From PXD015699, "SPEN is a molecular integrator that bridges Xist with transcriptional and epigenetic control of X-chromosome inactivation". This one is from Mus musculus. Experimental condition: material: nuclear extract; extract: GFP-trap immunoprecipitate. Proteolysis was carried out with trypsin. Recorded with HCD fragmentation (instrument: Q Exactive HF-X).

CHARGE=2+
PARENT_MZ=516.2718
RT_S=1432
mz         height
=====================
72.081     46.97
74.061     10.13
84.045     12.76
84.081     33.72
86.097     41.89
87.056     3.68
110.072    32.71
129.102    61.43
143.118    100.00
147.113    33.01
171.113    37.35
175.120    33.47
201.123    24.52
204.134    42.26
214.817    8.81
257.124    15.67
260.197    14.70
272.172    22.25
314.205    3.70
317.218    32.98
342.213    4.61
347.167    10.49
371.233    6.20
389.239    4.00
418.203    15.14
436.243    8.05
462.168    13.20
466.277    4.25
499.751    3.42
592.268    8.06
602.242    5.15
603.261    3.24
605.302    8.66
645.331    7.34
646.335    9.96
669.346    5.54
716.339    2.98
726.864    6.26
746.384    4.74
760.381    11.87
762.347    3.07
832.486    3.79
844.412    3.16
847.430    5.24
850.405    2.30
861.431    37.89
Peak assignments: 72.081 is imm(V); 74.061 is imm(T); 84.045 is imm(E-H2O); 84.081 is imm(K-NH3); 86.097 is imm(L/I); 87.056 is imm(N); 129.102 is y1-H2O; 143.118 is a2; 147.113 is y1; 171.113 is b2; 201.123 is int(VT); 260.197 is y2; 371.233 is y3-H2O; 389.239 is y3; 646.335 is y5; 760.381 is y6; 844.412 is y7-NH3; 861.431 is y7
Best candidate: AVTNEQELK (99%)
Formula: C43H74N12O17; Theoretical neutral mass: 1030.5295 Da; Matched intensity: 61%; Bond coverage: 6 of 8; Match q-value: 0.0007; Observed mass: 1030.529 Da; Order taken from the database: A1-V2, E5-Q6